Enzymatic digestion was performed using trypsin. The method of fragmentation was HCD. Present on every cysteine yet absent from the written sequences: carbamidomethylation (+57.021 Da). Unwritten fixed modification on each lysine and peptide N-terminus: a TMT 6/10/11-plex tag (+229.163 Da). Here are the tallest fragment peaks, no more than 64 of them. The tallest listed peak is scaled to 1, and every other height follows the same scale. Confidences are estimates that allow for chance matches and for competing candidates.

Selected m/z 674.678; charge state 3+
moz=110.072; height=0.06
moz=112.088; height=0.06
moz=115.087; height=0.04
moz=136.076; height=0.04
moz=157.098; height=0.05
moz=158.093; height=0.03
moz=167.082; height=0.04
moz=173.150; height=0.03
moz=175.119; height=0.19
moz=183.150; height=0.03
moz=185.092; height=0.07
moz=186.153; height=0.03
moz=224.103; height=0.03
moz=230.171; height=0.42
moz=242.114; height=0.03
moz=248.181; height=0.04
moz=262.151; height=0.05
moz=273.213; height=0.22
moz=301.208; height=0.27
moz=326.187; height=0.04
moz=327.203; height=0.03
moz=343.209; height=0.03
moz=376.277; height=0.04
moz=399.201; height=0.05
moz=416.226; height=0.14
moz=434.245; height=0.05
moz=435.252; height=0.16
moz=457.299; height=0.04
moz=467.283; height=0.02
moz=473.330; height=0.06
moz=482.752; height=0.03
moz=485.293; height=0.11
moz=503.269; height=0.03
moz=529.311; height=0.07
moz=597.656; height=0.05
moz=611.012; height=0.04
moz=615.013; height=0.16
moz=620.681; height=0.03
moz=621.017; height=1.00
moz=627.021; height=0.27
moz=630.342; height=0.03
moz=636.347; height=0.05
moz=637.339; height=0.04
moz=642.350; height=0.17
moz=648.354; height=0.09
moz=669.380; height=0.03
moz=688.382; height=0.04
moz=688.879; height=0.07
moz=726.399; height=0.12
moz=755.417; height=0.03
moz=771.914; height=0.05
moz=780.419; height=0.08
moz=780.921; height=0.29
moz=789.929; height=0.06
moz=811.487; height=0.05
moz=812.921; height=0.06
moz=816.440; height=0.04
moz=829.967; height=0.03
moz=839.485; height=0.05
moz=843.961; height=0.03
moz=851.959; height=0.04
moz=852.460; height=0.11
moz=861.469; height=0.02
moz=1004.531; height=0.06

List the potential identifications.
APSPSGLM(+15.99)S(+79.97)PSRLPGSR
Match confidence: 0.99

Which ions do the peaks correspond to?
112.088 imm R-NH3 | 158.093 y_1-NH3 | 175.119 y_1 | 224.103 int PSG-H2O | 230.171 tag ion | 242.114 int PSG | 262.151 y_2 | 273.213 a_1 | 301.208 b_1 | 343.209 y_6++ | 399.201 y_4-NH3 | 416.226 y_4 | 435.252 y_8++ | 457.299 a_3 | 467.283 b_3-H2O | 485.293 b_3 | 529.311 y_5 | 669.380 b_5 | 726.399 b_6 | 755.417 y_7-NH3 | 811.487 a_7 | 839.485 b_7